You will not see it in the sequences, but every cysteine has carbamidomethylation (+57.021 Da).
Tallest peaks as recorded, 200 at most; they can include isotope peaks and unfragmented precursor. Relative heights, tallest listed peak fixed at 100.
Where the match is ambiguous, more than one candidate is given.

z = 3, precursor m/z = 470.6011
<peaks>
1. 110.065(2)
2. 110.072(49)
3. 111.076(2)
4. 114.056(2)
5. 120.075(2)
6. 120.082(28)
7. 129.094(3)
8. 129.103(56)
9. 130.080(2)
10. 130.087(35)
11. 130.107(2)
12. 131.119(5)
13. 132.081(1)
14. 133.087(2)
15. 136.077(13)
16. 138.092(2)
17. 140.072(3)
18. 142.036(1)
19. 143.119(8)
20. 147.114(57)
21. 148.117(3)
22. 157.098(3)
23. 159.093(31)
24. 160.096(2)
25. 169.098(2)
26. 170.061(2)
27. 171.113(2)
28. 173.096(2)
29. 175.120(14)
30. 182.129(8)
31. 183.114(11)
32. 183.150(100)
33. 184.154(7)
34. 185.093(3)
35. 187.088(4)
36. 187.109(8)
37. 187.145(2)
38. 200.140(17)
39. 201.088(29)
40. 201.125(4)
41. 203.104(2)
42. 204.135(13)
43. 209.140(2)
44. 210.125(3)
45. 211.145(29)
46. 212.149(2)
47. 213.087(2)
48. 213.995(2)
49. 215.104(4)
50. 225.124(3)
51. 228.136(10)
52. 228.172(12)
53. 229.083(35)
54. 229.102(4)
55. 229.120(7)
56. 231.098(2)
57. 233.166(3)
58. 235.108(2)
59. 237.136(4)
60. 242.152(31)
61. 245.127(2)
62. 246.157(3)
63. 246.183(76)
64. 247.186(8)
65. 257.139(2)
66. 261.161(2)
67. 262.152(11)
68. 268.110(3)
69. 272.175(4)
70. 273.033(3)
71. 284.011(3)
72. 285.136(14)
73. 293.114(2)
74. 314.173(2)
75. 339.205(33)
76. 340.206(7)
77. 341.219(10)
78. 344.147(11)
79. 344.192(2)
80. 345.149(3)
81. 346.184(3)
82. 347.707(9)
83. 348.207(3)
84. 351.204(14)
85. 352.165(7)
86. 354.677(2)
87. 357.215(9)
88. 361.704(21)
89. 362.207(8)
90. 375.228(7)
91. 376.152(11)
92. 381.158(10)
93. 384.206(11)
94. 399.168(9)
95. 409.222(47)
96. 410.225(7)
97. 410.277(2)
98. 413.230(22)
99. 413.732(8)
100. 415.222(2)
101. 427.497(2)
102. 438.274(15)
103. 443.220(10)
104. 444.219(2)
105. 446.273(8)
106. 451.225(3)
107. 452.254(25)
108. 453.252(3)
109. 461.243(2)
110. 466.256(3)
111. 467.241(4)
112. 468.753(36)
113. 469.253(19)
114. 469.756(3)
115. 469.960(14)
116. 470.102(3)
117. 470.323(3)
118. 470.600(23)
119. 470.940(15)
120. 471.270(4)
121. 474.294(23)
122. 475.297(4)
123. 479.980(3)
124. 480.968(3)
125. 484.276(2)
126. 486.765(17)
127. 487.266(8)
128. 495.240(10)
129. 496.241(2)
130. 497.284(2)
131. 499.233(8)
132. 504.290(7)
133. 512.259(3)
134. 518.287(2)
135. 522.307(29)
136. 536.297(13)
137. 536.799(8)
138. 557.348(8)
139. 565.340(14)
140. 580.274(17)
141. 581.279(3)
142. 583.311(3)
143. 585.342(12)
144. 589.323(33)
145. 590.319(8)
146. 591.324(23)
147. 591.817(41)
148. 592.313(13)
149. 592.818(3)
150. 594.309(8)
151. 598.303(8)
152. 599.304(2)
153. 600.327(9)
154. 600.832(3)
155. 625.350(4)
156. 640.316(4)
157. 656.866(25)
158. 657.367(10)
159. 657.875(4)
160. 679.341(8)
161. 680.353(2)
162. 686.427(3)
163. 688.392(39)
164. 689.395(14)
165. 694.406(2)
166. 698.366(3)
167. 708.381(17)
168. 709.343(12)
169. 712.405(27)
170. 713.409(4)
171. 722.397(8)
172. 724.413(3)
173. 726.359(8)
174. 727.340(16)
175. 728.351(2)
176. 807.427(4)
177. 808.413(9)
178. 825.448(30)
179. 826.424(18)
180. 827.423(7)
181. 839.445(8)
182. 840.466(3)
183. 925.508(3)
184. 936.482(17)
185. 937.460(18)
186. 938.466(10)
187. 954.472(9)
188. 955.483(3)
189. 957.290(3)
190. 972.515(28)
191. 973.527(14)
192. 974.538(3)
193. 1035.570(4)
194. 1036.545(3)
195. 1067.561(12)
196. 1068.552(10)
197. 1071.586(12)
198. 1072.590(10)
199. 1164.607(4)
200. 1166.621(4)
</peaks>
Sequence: PLQVFHVDVEVK [70%]; alternatively PLQVFHVN(+0.98)VEVK [20%]
Fragment matches for the first candidate: 110.072 = imm(H), 111.076 = imm(H) 13C, 120.082 = imm(F), 129.103 = y1-H2O, 130.087 = y1-NH3, 130.107 = y1-H2O 13C, 147.114 = y1, 148.117 = y1 13C, 183.150 = a2, 184.154 = a2 13C, 187.109 = int VD-CO, 200.140 = int QV-CO, 201.125 = int VE-CO, 209.140 = int HV-CO, 211.145 = b2, 212.149 = b2 13C, 215.104 = int VD, 228.136 = int QV, 228.172 = y2-H2O, 229.120 = int VE, 237.136 = int HV, 242.152 = int LQ, 246.183 = y2, 247.186 = y2 13C, 257.139 = int FH-CO, 285.136 = int FH, 314.173 = int VDV, 339.205 = b3, 340.206 = b3 13C, 341.219 = int LQV, 344.147 = int DVE, 345.149 = int DVE 13C, 352.165 = int HVD, 357.215 = y3-H2O, 361.704 = b6^2, 362.207 = b6^2 13C, 375.228 = y3, 384.206 = int VFH, 410.277 = a4, 413.230 = y7^2, 413.732 = y7^2 13C, 438.274 = b4, 468.753 = b8^2, 469.253 = b8^2 13C, 469.756 = b8^2 13C2, 470.600 = precursor^3, 474.294 = y4, 475.297 = y4 13C, 486.765 = y8^2, 487.266 = y8^2 13C, 499.233 = int FHVD, 518.287 = b9^2, 536.297 = y9^2, 536.799 = y9^2 13C, 557.348 = a5, 585.342 = b5, 589.323 = y5, 591.324 = y10-H2O^2, 591.817 = y10-NH3^2, 592.313 = y10-NH3^2 13C, 592.818 = y10-NH3^2 13C2, 600.327 = y10^2, 600.832 = y10^2 13C, 656.866 = y11^2, 657.367 = y11^2 13C, 688.392 = y6, 689.395 = y6 13C, 694.406 = a6, 722.397 = b6, 808.413 = y7-NH3, 825.448 = y7, 972.515 = y8, 1035.570 = b9, 1071.586 = y9, 1072.590 = y9 13C, 1164.607 = b10

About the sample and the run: Sample origin: Homo sapiens. Enzyme: trypsin. The peptide ions were fragmented by HCD.